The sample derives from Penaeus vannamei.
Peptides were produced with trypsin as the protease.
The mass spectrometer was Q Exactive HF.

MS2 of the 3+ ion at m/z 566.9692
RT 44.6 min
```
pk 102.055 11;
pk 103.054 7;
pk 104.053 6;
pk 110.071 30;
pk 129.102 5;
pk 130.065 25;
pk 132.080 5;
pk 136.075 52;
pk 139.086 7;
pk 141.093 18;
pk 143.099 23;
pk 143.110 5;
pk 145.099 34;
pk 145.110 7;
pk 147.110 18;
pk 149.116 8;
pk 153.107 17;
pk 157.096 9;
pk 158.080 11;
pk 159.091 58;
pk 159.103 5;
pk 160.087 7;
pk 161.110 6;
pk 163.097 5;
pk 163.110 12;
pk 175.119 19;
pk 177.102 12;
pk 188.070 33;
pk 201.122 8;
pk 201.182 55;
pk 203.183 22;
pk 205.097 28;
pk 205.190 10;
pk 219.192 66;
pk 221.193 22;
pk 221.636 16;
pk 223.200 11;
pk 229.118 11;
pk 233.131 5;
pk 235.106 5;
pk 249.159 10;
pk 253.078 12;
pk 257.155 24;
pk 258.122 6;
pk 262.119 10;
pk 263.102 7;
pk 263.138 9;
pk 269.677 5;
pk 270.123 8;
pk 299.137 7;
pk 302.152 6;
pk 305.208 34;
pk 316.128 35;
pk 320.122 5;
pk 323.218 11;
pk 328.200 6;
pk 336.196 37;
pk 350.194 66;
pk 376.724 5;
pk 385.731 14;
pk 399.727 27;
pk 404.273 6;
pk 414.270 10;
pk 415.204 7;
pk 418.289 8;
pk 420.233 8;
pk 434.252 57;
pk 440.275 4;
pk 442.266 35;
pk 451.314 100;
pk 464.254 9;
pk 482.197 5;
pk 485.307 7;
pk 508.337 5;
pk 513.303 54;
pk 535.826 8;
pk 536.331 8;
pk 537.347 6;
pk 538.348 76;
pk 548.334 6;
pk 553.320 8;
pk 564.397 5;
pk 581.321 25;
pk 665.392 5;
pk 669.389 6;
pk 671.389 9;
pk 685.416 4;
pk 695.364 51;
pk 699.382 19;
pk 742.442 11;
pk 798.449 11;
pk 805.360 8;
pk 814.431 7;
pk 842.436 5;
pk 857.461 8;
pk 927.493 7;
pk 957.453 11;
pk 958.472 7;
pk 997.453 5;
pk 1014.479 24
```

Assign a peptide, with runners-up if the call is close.
[+304.2054]-EFNFDGFSK[+304.2054]
Probability correct: 0.99

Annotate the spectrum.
[(102.055, "imm(E)"), (269.677, "y2^2+"), (320.122, "internal-FDG"), (420.233, "y5-18^2+"), (434.252, "b1"), (451.314, "y1"), (538.348, "y2"), (553.320, "a2"), (581.321, "b2"), (685.416, "y3"), (695.364, "b3"), (742.442, "y4"), (814.431, "a4"), (842.436, "b4"), (857.461, "y5"), (957.453, "b5"), (997.453, "b6-17"), (1014.479, "b6")]

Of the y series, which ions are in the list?
y1, y2, y3, y4 and y5.

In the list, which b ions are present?
b1, b2, b3, b4, b5 and b6.

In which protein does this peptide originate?
Calpain B (C7M84_022082, A0A3R7NE38), residues 556 to 564.